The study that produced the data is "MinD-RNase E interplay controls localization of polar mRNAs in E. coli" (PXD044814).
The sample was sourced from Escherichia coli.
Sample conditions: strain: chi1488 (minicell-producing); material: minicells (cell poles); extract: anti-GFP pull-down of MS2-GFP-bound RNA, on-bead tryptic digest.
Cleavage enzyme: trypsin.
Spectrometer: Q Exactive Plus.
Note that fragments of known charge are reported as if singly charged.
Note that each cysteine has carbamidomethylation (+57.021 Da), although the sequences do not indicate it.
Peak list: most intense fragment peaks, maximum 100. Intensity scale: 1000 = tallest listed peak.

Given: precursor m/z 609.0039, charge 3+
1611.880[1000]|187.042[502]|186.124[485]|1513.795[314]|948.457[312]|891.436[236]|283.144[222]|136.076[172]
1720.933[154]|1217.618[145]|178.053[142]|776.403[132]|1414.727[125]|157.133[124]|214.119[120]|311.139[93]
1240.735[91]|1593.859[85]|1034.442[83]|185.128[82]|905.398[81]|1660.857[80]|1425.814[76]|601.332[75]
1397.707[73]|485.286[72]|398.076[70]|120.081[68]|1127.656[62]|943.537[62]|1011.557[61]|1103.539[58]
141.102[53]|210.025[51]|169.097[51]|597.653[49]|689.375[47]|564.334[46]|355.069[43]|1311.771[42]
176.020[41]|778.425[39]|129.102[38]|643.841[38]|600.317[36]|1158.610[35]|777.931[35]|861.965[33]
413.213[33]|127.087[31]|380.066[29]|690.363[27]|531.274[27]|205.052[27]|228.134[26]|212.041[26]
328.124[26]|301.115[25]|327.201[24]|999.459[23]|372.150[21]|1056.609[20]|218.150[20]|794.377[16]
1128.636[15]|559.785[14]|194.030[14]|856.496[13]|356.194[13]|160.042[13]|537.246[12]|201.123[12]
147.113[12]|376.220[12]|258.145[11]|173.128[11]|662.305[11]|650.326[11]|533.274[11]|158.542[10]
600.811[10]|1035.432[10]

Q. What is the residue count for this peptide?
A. 17 residues long.

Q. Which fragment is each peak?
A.
ion	m/z
y1	147.113
y3	376.220
y5	601.332
y7	856.496
y8	943.537
y9	1056.609
y10	1127.656
y10++	564.334
y11	1240.735
y12	1311.771
y13	1425.814
y14++	777.931
y15	1611.880
b2	214.119
y1-H2O	129.102
y2-NH3	258.145
y15-H2O	1593.859
b16-H2O	1660.857
a2	186.124
internal GEN	301.115
internal GENA	372.150

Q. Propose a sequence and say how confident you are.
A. NVGENALAISRVPQTQK 99%